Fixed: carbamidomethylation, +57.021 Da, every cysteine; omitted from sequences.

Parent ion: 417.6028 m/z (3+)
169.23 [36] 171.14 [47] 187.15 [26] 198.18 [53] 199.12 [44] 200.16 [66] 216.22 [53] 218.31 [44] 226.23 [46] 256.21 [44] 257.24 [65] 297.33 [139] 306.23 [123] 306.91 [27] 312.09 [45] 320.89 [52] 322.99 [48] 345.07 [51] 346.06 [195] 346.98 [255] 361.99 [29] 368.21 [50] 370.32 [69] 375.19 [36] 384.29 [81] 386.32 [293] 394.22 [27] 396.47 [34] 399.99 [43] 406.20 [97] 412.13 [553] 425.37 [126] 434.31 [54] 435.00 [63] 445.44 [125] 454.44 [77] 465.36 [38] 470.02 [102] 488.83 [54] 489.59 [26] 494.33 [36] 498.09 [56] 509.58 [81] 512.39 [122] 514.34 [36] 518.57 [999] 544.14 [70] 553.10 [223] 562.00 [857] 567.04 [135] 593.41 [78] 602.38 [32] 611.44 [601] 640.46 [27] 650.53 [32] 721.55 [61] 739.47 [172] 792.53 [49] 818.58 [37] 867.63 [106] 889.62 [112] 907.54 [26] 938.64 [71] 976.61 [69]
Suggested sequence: SPAKKPKPAAKK
Confidence: leaning
Could also be: SPAKKKPPAAKK, doubtful
The peaks leave doubt about the order of one residue pair.
Observed mass: 1249.787 Da
Interpreted peaks (top candidate): 553.10 b11^2; 739.47 y7; 512.39 b5; 867.63 y8; 384.29 b4; 370.32 y7^2; 976.61 b10; 434.31 y8^2; 488.83 b10^2; 256.21 b3; 514.34 y5; 494.33 b5-H2O

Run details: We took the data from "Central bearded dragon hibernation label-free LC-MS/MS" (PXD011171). Species of origin: Pogona vitticeps. Digestion protease: trypsin. The data come from Orbitrap Fusion Lumos. Fragments were measured at unit resolution, so match them within 0.5 m/z.